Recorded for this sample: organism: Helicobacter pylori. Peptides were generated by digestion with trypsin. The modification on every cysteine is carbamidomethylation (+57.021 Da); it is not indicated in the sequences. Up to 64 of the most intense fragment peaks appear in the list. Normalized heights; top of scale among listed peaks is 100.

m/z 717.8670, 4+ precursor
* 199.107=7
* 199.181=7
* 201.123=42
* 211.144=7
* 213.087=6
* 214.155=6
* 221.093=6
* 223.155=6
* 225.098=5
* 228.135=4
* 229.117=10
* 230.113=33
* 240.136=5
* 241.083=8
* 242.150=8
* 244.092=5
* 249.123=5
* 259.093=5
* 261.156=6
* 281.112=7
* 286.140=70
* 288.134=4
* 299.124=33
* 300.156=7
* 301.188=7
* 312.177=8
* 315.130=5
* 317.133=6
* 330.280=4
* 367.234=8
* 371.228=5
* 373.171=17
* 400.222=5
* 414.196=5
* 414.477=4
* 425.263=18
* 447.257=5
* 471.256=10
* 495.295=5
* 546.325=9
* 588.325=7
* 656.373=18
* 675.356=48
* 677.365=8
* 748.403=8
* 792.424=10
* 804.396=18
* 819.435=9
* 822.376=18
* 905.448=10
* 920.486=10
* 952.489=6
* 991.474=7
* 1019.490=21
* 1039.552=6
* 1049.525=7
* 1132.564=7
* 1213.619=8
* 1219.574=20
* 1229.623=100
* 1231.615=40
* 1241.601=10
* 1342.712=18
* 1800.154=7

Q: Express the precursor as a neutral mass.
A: 2867.439 Da, from (m/z − 1.00728) × 4.

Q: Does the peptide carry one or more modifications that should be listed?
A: No, there is none to report.

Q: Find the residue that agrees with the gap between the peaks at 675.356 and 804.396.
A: Measured gap 129.040 versus residue mass 129.043: a match to glutamate (E).

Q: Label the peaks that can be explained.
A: 312.177 -> y2, 425.263 -> y3, 588.325 -> y4, 675.356 -> y5, 804.396 -> y6, 905.448 -> y7, 1019.490 -> y8, 1132.564 -> y9, 1229.623 -> y10, 1342.712 -> y11, 286.140 -> b3, 373.171 -> int(DISG)

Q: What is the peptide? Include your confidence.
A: GLDISGVSHVFNYHLPLNTESYIHR (99%)

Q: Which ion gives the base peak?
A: Peak m/z 1229.623 -> y10: the last 10 residues (PLNTESYIHR), charge 1+.